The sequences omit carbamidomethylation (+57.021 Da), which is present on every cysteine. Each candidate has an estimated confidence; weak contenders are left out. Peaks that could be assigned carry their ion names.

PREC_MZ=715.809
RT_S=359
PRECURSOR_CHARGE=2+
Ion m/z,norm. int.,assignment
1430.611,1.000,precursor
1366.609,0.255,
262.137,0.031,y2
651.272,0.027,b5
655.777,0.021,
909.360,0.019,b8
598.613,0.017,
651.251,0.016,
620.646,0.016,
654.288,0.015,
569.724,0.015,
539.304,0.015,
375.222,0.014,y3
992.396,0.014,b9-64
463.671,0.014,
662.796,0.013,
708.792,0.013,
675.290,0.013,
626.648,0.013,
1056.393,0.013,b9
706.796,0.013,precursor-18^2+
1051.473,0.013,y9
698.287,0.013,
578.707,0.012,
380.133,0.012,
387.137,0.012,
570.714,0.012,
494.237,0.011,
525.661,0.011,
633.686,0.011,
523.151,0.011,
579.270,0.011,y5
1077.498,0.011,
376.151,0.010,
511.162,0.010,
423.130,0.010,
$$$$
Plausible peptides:
1. TYDRDNSGM[Oxidation]IDK, 90%
Modified residues: oxidation on M9
Calculated monoisotopic mass: 1429.6144 Da
Bonds covered: 6 of 11
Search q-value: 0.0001
Source protein: Programmed cell death protein 6 (PDCD6, A0AAA9T4F5)
Order not fixed by the main ion series: T1-D3, R4-D5, N6-S7, D11-K12

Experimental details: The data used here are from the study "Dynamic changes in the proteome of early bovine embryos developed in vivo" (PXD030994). Sample source (organism): Bos taurus. The study follows proteome changes across preimplantation development of bovine embryos produced in vivo in superovulated, inseminated donor cows. Pools of embryos at successive stages (8-12 cell, morula, compact morula, blastocyst in these runs) were compared by label-free spectral counting, with pairwise comparisons between consecutive stages. Protease used: trypsin. Instrument of acquisition: timsTOF Pro.